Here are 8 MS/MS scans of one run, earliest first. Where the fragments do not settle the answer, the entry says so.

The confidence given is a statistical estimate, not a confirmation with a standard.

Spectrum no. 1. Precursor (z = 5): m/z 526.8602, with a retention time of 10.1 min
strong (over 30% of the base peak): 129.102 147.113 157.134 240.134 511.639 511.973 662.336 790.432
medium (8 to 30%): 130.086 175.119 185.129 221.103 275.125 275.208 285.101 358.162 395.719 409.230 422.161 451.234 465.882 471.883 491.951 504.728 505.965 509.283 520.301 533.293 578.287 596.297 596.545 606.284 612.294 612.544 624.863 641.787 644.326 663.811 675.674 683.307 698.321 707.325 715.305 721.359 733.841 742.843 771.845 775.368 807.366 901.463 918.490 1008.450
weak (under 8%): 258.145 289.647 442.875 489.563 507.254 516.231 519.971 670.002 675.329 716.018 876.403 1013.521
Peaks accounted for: y1 (147.113); y2 (275.208); y4 (533.293); y5 (662.336); y6 (790.432); y6 2+ (395.719); y7 (918.490); y8 2+ (509.283); y14 3+ (507.254); y18 3+ (675.674); y19 3+ (721.359); b2 (185.129); b5 (606.284); b12 2+ (663.811); b12 3+ (442.875); b13 2+ (707.325); b13 3+ (471.883); b14 2+ (742.843); b15 2+ (807.366); y1-H2O (129.102); y1-NH3 (130.086); y4-H2O 2+ (258.145); y5-H2O (644.326); y7-NH3 (901.463); y7-NH3 2+ (451.234); b13-H2O 2+ (698.321); b14-H2O 2+ (733.841); a2 (157.134); a5 (578.287); internal-HH (275.125); internal-M[Oxidation]H (285.101); internal-M[Oxidation]HH (422.161); internal-KEEE (516.231)
Possible identities:
1. ALM[Oxidation]HHPDRHSGASAEVQKEEEKK | 0.99

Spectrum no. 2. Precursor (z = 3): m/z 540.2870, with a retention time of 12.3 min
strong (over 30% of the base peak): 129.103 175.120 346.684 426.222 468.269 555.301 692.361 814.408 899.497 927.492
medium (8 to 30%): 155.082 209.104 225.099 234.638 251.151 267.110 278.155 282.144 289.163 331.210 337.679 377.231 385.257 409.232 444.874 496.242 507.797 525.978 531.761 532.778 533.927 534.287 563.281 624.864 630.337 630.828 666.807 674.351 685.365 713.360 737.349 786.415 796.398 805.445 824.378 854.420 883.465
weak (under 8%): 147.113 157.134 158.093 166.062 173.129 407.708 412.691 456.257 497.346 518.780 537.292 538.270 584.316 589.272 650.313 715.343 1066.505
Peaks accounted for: y1 (175.120); y3 (331.210); y4 (468.269); y4 2+ (234.638); y5 (555.301); y5 2+ (278.155); y6 (692.361); y6 2+ (346.684); y7 (805.445); b4 (456.257); b5 (584.316); b6 (713.360); b7 (814.408); b7 2+ (407.708); b8 (927.492); b9 2+ (532.778); y1-NH3 (158.093); y5-H2O (537.292); y5-NH3 (538.270); y6-H2O (674.351); y6-H2O 2+ (337.679); b7-H2O (796.398); a2 (157.134); a6 (685.365); a7 (786.415); a8 (899.497); precursor-H2O 3+ (534.287); internal-HS (225.099); internal-LH (251.151)
Possible identities:
1. LARDQETLHSHGVR | 0.99

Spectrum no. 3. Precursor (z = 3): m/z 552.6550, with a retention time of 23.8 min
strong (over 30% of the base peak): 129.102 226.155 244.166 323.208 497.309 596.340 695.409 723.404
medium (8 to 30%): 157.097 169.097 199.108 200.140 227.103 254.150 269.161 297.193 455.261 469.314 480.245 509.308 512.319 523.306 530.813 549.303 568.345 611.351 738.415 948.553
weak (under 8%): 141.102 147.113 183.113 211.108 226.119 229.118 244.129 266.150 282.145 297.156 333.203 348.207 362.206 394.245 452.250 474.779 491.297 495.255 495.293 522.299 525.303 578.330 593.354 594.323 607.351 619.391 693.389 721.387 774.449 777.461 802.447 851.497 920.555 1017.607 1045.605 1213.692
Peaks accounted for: y1 (147.113); y2 (244.166); y4 (497.309); y6 (723.404); y6 2+ (362.206); y7 (851.497); y8 (948.553); y8 2+ (474.779); y9 (1045.605); y9 2+ (523.306); y11 (1213.692); y11 2+ (607.351); b1 (157.097); b2 (244.129); b6 (611.351); b2-H2O (226.119); b3-H2O (297.156); b5-H2O (522.299); b6-NH3 (594.323); a1 (129.102); internal-PAP (266.150)
Possible identities:
1. [Carbamyl]-LSAKPAPPKPEPRPK | 0.90

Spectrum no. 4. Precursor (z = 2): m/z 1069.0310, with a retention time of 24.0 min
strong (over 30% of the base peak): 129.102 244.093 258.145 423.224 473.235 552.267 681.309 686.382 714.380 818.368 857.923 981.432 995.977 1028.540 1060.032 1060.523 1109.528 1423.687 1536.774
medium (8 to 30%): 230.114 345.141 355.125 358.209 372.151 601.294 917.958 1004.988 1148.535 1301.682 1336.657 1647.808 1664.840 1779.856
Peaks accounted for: y3 (423.224); y4 (552.267); y5 (681.309); y6 (818.368); y7 (981.432); y8 (1109.528); y10 (1336.657); y11 (1423.687); y12 (1536.774); y13 (1664.840); y14 (1779.856); y16 2+ (1004.988); b3 (358.209); b4 (473.235); b5 (601.294); b6 (714.380); b9 (1028.540); b14 2+ (857.923); b16 2+ (995.977); y1-H2O (129.102); y2-H2O (258.145); y13-NH3 (1647.808); b11-H2O (1301.682); a6 (686.382); precursor-H2O 2+ (1060.032); precursor-NH3 2+ (1060.523); internal-TQ (230.114); internal-QD (244.093); internal-TQD (345.141); internal-QDQ (372.151)
Possible identities:
1. KTQDQISNIKYHEEFEK | 0.99

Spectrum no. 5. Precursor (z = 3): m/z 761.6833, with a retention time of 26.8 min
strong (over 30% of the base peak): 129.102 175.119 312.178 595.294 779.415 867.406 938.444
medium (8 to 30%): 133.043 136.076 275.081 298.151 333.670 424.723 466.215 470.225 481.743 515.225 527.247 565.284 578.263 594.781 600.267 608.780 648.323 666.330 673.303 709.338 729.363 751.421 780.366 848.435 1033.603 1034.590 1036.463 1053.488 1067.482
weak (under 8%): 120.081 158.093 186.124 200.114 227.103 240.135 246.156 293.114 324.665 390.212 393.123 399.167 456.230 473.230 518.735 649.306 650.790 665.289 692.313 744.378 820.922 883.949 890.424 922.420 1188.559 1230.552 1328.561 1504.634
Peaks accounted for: y1 (175.119); y2 (312.178); y5 (595.294); y5 2+ (298.151); y6 (709.338); y8 (867.406); y9 (938.444); y10 (1067.482); y11 (1230.552); y13 (1504.634); b1 (200.114); b3 (466.215); b4 (565.284); b5 (666.330); b5 2+ (333.670); b6 (779.415); b6 2+ (390.212); b7 2+ (470.225); b8 (1053.488); b8 2+ (527.247); b9 2+ (608.780); b10 2+ (673.303); y1-NH3 (158.093); y5-NH3 (578.263); y6-NH3 (692.313); b5-H2O (648.323); b5-NH3 (649.306); b5-H2O 2+ (324.665); b7-NH3 (922.420); b8-NH3 (1036.463); b8-NH3 2+ (518.735); b9-NH3 2+ (600.267); b10-NH3 (1328.561); a6 (751.421); internal-C[Carbamidomethyl]N (275.081); internal-YE (293.114); C(cam) immonium (133.043); Y immonium (136.076)
Possible identities:
1. [Carbamyl]-RHEVTIC[Carbamidomethyl]NYEASANPADHR | 0.99

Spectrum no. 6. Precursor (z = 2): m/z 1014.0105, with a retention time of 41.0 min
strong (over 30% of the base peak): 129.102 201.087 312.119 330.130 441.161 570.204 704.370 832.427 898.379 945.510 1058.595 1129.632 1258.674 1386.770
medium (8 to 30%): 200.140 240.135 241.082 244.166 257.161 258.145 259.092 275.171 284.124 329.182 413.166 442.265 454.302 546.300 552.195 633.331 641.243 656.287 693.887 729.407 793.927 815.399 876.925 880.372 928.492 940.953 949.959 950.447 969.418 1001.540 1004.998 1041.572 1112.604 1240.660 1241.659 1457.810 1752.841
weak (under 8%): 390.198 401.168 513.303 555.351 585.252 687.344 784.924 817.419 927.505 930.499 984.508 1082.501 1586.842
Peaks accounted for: y2 (275.171); y3 (390.198); y4 (546.300); y5 (633.331); y6 (704.370); y7 (832.427); y8 (945.510); y9 (1058.595); y10 (1129.632); y11 (1258.674); y12 (1386.770); y12 2+ (693.887); y13 (1457.810); y13 2+ (729.407); y14 (1586.842); y14 2+ (793.927); b2 (241.082); b3 (312.119); b4 (441.161); b5 (570.204); b6 (641.243); b8 (898.379); b9 (969.418); b10 (1082.501); b16 (1752.841); b16 2+ (876.925); b17 2+ (940.953); y1-H2O (129.102); y2-H2O (257.161); y2-NH3 (258.145); y6-NH3 (687.344); y7-NH3 (815.399); y8-H2O (927.505); y8-NH3 (928.492); y9-NH3 (1041.572); y10-NH3 (1112.604); y11-H2O (1240.660); y11-NH3 (1241.659); y14-H2O 2+ (784.924); b5-H2O (552.195); b8-H2O (880.372); a3 (284.124); a4 (413.166); precursor-H2O 2+ (1004.998); internal-AK (200.140); internal-EA (201.087); internal-EE (259.092); internal-EAK (329.182); internal-EAE (330.130); internal-AEEA (401.168); internal-KEAL (442.265)
Possible identities:
1. [Gln->pyro-Glu]-QEAEEAKEALLQASRDQK | 0.99

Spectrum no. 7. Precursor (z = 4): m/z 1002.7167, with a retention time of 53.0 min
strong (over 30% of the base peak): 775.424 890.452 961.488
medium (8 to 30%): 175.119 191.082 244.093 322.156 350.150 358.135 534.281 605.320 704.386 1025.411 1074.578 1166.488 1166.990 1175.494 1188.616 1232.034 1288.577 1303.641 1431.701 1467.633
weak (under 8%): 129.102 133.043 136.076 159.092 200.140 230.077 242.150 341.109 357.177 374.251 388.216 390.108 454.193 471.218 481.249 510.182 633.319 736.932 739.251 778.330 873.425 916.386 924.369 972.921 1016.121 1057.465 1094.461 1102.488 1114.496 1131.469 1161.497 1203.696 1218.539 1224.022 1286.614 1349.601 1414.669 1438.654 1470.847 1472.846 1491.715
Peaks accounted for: y1 (175.119); y3 (374.251); y4 (534.281); y5 (605.320); y6 (704.386); y7 (775.424); y7 2+ (388.216); y8 (890.452); y9 (961.488); y9 2+ (481.249); y10 (1074.578); y11 (1188.616); y12 (1303.641); y13 (1431.701); y28 2+ (1491.715); b2 (350.150); b3 (510.182); b5 (739.251); b7 (924.369); b8 (1025.411); b12 (1349.601); b16 2+ (916.386); b17 2+ (972.921); b21 2+ (1175.494); b22 2+ (1232.034); b23 2+ (1288.577); b27 3+ (1016.121); y8-NH3 (873.425); y12-NH3 (1286.614); b20-NH3 2+ (1131.469); b21-H2O 2+ (1166.488); b21-NH3 2+ (1166.990); a2 (322.156); internal-AK (200.140); internal-ND (230.077); internal-LQ (242.150); internal-QD (244.093); internal-LQD (357.177); internal-QDN (358.135); internal-C[Carbamidomethyl]ND (390.108); internal-LQDN (471.218); C(cam) immonium (133.043); Y immonium (136.076); W immonium (159.092)
Possible identities:
1. YWC[Carbamidomethyl]NDGKTPGAVNAC[Carbamidomethyl]HLSC[Carbamidomethyl]SALLQDNIADAVAC[Carbamidomethyl]AKR selected as M+1 | 0.90

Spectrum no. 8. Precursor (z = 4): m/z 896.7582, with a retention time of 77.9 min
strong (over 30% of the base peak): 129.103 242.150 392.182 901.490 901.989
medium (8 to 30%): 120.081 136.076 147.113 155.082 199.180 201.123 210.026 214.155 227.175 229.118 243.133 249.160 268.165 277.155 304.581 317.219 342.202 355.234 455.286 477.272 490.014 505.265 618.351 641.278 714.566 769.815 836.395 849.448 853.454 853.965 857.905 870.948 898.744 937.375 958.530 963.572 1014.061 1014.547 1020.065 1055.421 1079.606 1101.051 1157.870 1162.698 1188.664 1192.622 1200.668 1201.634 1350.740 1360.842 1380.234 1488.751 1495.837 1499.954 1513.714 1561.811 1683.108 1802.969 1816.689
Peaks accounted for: y1 (147.113); y3 (317.219); y10 (1162.698); y15 2+ (853.454); y16 (1802.969); y16 2+ (901.989); y17 2+ (958.530); b2 (277.155); b3 (392.182); b4 (505.265); b5 (618.351); y1-H2O (129.103); a2 (249.160); a4 (477.272); internal-LPG (268.165); internal-DII (342.202); internal-ILQ (355.234); internal-DIIL (455.286); internal-PGLEED (641.278); F immonium (120.081); Y immonium (136.076)
Possible identities:
1. LYDIILQNLVELLQLPGLEEDKAFQ[Deamidated]KEIGLK | 0.50
2. LYDIILQNLVELLQLPGLEEDKAFQKEIGLK selected as M+1 | 0.40

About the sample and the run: Sample: Homo sapiens. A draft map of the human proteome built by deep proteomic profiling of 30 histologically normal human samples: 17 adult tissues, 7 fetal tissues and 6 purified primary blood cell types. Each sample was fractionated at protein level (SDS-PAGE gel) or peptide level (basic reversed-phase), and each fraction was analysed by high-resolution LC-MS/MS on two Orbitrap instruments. Sample details: clinical group: histologically normal; time: adult; material: natural killer cells; extract: basic reversed-phase peptide fractionation; method: basic reversed-phase fractionation, LTQ Orbitrap Elite; fraction: 20. Proteolysis was carried out with trypsin. These are HCD spectra.